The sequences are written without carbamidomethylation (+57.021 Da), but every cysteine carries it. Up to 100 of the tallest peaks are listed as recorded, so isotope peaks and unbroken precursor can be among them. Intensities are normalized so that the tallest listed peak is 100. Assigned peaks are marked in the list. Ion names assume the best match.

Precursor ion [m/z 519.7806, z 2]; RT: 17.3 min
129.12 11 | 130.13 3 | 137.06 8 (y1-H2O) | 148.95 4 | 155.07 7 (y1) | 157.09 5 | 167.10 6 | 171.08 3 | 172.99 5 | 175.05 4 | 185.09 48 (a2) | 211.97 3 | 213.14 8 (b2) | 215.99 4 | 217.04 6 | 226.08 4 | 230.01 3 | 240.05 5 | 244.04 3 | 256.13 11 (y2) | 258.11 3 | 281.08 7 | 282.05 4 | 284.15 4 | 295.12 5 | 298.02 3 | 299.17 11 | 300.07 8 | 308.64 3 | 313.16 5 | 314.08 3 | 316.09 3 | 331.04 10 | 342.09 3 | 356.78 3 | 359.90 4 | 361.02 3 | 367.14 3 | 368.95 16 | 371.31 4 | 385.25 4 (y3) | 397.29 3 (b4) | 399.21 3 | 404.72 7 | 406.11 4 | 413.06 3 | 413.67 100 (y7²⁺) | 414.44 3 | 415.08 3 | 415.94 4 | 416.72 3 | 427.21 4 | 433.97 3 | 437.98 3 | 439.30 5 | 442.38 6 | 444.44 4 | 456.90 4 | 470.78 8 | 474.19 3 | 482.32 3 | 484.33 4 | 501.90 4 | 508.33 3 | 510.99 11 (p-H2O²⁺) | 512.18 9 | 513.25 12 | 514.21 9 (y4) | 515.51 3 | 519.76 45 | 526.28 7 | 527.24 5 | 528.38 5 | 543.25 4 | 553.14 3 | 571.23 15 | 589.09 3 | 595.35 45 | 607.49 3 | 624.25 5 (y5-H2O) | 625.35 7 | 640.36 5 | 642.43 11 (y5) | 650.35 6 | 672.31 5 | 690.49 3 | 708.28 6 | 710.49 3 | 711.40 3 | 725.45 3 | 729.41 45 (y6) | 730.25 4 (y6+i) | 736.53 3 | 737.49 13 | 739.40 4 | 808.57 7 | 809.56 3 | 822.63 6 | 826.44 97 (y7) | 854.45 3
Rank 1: LVPSQEETK(+8)
How sure: 99%
Modifications: a heavy SILAC label on K9 | Elemental formula: C38[13C]6H75N9[15N]2O17 | Monoisotopic mass: 1037.5484 Da | Matched intensity: 43% | Cleavages seen: 7 of 8 | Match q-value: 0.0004 | Protein match: Nuclear autoantigenic sperm protein (NASP, P49321) | Residues: 418-426 | Observed mass: 1037.547 Da | Residues whose order the peaks leave open: L1-V2

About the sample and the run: The sample was sourced from Homo sapiens. Sample details: strain: HEK293 Flp-In T-REx; material: whole cell lysate; medium: SILAC DMEM high glucose with 10% dialyzed FBS; time: 72 h after siRNA transfection; silac mix: TRABD siRNA versus non-targeting siRNA. The protease used was trypsin. Instrument and fragmentation method: Orbitrap Ascend, HCD. Fragments were measured at unit resolution, so match them within 0.5 m/z.